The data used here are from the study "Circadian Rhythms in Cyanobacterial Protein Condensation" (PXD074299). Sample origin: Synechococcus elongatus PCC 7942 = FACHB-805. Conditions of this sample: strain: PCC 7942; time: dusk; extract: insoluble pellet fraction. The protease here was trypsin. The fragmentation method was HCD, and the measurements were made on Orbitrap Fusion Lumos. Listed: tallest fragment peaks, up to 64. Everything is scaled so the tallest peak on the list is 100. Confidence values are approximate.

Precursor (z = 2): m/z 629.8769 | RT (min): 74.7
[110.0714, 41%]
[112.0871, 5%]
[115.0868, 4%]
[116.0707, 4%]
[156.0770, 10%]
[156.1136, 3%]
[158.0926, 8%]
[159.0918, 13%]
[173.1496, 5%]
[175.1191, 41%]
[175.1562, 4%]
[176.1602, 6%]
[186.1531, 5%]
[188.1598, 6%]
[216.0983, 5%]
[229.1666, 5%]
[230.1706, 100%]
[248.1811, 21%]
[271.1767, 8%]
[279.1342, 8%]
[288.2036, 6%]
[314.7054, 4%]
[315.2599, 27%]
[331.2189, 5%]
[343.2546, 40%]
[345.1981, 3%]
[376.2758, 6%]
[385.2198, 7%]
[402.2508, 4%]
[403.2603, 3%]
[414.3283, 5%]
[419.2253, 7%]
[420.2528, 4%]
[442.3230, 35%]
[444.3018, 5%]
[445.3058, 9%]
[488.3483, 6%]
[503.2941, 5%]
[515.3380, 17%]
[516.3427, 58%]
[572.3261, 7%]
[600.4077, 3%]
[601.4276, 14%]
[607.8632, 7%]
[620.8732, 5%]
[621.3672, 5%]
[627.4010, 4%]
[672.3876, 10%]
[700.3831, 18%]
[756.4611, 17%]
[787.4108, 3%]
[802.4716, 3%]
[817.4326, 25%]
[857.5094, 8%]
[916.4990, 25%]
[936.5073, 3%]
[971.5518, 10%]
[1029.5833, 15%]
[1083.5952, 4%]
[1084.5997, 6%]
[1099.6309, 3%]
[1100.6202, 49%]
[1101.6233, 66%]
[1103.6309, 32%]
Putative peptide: (+229.16)-LVWQTNLR (prob. 0.99)
Mods: a TMT 6/10/11-plex tag on the N-terminus | Formula: C55[13C]4H96N15[15N]O14 | Theoretical neutral mass: 1257.7396 Da | Bond coverage: 6 of 7 | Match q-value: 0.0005 | From protein: Uncharacterized protein (Synpcc7942_1890, Q31LZ9) | Residues: 86-93
Explained peaks: 112.0871 Imm-R-NH3; 158.0926 y1-NH3; 159.0918 Imm-W; 175.1191 y1; 230.1706 whole tag; 271.1767 y2-NH3; 288.2036 y2; 315.2599 a1; 343.2546 b1; 385.2198 y3-NH3; 402.2508 y3; 414.3283 a2; 442.3230 b2; 503.2941 y4; 600.4077 a3; 620.8732 parent-H2O++; 621.3672 parent-NH3++; 756.4611 b4; 817.4326 y6; 857.5094 b5; 916.4990 y7; 971.5518 b6